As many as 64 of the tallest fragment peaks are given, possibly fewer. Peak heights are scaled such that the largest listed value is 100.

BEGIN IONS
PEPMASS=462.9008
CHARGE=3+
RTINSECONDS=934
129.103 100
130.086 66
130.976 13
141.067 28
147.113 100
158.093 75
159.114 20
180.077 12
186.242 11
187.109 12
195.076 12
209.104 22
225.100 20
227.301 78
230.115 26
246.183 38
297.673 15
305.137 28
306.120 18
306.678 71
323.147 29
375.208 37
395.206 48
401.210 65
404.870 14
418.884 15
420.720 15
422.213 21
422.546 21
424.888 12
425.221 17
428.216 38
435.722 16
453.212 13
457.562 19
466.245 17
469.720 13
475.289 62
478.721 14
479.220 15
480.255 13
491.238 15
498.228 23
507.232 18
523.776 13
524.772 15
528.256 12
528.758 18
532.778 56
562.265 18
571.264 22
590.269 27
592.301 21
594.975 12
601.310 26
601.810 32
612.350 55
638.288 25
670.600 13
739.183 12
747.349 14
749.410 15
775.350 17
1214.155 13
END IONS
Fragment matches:
129.103  y1-H2O
130.086  y1-NH3
147.113  y1
158.093  a2
159.114  int(SV-CO)
187.109  int(SV)
209.104  int(AH)
225.100  int(HS)
230.115  int(TQ)
246.183  y2
297.673  y5-H2O 2+
305.137  b3-H2O
306.120  b3-NH3
306.678  y5 2+
323.147  b3
375.208  y6 2+
395.206  int(AHSV)
401.210  y10 3+
424.888  y11 3+
425.221  y11 3+ isotope
453.212  int(HSVE)
466.245  int(HTQV)
475.289  y4
480.255  y8-H2O 2+
491.238  b5-H2O
498.228  b9-H2O 2+
507.232  b9 2+
523.776  y9-H2O 2+
532.778  y9 2+
571.264  b10 2+
592.301  y10-H2O 2+
601.310  y10 2+
601.810  y10 2+ isotope
612.350  y5
638.288  b6
749.410  y6
775.350  b7
Likeliest peptide: NAHSVEHHTQVK
Certainty: 0.99
Mods: none
Molecular formula: C58H91N21O19
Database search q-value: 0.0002
Measured neutral mass: 1385.681 Da
Order taken from the database: S4-E6

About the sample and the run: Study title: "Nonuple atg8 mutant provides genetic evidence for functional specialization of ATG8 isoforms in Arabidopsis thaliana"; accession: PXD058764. Organism: Arabidopsis thaliana. Recorded for this sample: strain: Col-0; material: seedlings, 7-day-old; extract: streptavidin pull-down of biotinylated proteins, on-bead trypsin digest. The enzyme used for digestion was trypsin. Mass spectrometer: Orbitrap Exploris 480. Fragmentation method: HCD.